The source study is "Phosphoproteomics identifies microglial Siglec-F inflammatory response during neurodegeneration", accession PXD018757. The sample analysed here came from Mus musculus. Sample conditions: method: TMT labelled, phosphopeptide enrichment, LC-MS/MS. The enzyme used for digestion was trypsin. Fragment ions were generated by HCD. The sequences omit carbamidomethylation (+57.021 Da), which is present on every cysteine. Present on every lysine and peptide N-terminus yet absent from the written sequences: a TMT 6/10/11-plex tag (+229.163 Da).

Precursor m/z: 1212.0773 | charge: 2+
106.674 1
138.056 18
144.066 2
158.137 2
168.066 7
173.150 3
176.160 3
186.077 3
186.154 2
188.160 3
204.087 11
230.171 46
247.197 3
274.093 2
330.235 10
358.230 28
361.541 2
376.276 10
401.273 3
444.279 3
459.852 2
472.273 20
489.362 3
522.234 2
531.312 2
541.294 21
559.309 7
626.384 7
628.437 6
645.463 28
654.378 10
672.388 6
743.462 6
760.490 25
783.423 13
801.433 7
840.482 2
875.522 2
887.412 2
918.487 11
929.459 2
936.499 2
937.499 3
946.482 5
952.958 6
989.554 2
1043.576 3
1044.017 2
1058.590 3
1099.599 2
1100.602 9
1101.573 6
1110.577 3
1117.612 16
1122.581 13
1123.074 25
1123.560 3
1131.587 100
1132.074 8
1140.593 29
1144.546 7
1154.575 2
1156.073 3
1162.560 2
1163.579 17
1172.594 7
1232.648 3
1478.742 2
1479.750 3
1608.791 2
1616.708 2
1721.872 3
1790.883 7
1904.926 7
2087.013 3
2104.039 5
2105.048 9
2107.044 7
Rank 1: QNSLEY(ph)M(ox)DQNDDRLK 60%; or QNS(ph)LEYM(ox)DQNDDRLK 35%
Positional isomers that this scan does not fully resolve.
Protein: Hepatic and glial cell adhesion molecule (Hepacam, Q640R3)
Species: Mus musculus
Marked peaks for the first candidate: 230.171: tag ion; 330.235: a1; 358.230: b1; 376.276: y1; 444.279: a2; 472.273: b2; 489.362: y2; 531.312: a3; 541.294: b3-H2O; 559.309: b3; 628.437: y3-NH3; 645.463: y3; 654.378: b4-H2O; 672.388: b4; 743.462: y4-NH3; 760.490: y4; 783.423: b5-H2O; 801.433: b5; 875.522: y5; 989.554: y6; 1100.602: y7-NH3; 1117.612: y7; 1232.648: y8